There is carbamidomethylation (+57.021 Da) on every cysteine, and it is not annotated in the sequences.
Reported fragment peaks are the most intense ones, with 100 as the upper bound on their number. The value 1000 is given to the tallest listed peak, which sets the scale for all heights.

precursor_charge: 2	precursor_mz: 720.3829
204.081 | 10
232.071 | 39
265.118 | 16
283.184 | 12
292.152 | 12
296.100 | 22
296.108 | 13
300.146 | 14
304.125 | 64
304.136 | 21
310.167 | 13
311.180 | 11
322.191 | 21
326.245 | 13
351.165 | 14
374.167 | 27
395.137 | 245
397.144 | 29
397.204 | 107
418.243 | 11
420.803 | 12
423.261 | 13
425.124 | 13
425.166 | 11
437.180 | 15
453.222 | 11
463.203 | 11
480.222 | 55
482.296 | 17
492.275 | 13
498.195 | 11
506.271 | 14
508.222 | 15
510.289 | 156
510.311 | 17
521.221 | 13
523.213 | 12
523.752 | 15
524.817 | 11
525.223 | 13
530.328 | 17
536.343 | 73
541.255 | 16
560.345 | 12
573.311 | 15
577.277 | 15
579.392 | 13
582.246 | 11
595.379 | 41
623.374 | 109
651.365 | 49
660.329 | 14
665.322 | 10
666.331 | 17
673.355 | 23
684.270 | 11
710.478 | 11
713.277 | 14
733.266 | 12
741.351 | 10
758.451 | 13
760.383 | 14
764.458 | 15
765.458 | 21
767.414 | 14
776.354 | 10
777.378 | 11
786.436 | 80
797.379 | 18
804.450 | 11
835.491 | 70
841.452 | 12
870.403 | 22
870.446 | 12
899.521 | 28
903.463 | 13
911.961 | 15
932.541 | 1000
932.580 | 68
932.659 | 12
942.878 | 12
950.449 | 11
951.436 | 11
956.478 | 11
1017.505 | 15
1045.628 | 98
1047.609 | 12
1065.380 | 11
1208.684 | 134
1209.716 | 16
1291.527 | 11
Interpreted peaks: y3 +LYK = 423.261, y4 +I = 536.343, y5 +D = 651.365, y6 +L = 764.458, y7 +A = 835.491, y7^2 = 418.243, y8 +P = 932.541, y9 +L = 1045.628, y10 +Y = 1208.684, b2 +AC = 232.071, b3 +Y = 395.137, b4 +L = 508.222, b9 = 1017.505, a2 = 204.081, int PALD = 397.204, int PALDI = 510.289, int PALDIL = 623.374
Proposed sequence: ACYLPALDILYK
Assignment confidence: firm, 99%
Monoisotopic mass: 1438.7530 Da; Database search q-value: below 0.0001; Order taken from the database: A1-C2, L10-K12

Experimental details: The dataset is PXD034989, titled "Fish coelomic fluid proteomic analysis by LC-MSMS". Digestion: trypsin. Which instrument? timsTOF Pro.